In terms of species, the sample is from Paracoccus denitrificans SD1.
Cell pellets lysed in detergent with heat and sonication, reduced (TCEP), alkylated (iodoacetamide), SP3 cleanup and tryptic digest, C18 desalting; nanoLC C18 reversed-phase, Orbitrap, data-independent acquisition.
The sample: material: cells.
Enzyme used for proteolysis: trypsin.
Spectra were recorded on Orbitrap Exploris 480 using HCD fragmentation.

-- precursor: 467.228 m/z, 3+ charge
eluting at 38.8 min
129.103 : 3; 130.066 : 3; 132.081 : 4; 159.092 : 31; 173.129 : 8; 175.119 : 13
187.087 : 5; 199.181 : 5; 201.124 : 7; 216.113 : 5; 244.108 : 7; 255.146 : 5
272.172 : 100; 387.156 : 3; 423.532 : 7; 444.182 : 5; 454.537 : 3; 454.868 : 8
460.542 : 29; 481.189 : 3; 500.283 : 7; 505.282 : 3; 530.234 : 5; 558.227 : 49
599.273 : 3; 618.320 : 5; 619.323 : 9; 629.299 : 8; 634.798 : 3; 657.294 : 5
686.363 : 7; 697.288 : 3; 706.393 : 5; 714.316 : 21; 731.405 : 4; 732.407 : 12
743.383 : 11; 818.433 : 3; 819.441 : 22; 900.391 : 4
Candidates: {"RDDGNVGWIDPR": 0.99}
Mods: none | Share of listed intensity explained: 64% | Bonds covered: 7 of 11 | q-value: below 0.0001 | From protein: Ribosome hibernation promoting factor (hpf, A1B597) | Location: 178-189 | Taxon: Paracoccus denitrificans | Measured neutral mass: 1398.662 Da | Order not fixed by the main ion series: R1-G4, I9-D10
Assignments: 159.09 is imm W, 175.12 is y1, 216.11 is internal GW-CO, 244.11 is internal GW, 255.15 is y2-NH3, 272.17 is y2, 444.18 is b4, 500.28 is y4, 530.23 is a5, 558.23 is b5, 629.30 is a6, 657.29 is b6, 686.36 is y5, 697.29 is b7-NH3, 714.32 is b7, 743.38 is y6, 900.39 is b8